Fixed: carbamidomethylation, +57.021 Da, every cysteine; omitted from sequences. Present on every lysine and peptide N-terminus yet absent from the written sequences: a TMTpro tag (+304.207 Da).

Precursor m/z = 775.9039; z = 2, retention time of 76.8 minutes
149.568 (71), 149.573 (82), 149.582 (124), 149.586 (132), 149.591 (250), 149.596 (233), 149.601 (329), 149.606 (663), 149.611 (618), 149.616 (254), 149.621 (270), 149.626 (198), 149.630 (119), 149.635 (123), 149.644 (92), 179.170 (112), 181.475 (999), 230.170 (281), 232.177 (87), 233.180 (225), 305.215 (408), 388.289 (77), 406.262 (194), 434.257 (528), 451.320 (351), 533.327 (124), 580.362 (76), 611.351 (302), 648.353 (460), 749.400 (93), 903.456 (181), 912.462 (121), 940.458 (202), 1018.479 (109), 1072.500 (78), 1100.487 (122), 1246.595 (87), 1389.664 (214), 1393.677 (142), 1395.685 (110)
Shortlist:
1) EVDEYCK	almost certain, 99%
Elemental formula: C55[13C]14H109N11[15N]4O22S | Calculated monoisotopic mass: 1549.7943 Da | Mass error: -0.7 ppm | Matched intensity: 34% | Cleavages seen: 5 of 6 | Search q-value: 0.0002 | Protein: Sorbitol dehydrogenase (Sord, Q64442) | Residues: 101-107 | Protein's organism: Mus musculus | Observed mass: 1549.793 Da
Peak labels:
149.568 71 unassigned
149.573 82 unassigned
149.582 124 unassigned
149.586 132 unassigned
149.591 250 unassigned
149.596 233 unassigned
149.601 329 unassigned
149.606 663 unassigned
149.611 618 unassigned
149.616 254 unassigned
149.621 270 unassigned
149.626 198 unassigned
149.630 119 unassigned
149.635 123 unassigned
149.644 92 unassigned
179.170 112 unassigned
181.475 999 unassigned
230.170 281 unassigned
232.177 87 unassigned
233.180 225 unassigned
305.215 408 tag ion
388.289 77 unassigned
406.262 194 a1
434.257 528 b1
451.320 351 y1
533.327 124 b2
580.362 76 unassigned
611.351 302 y2
648.353 460 b3
749.400 93 unassigned
903.456 181 y4
912.462 121 a5
940.458 202 b5
1018.479 109 y5
1072.500 78 a6
1100.487 122 b6
1246.595 87 unassigned
1389.664 214 unassigned
1393.677 142 unassigned
1395.685 110 unassigned

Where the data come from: Organisms in this study: Homo sapiens and Mus musculus. Protein digestion was performed with trypsin. MS/MS on Orbitrap Eclipse, fragmentation by HCD.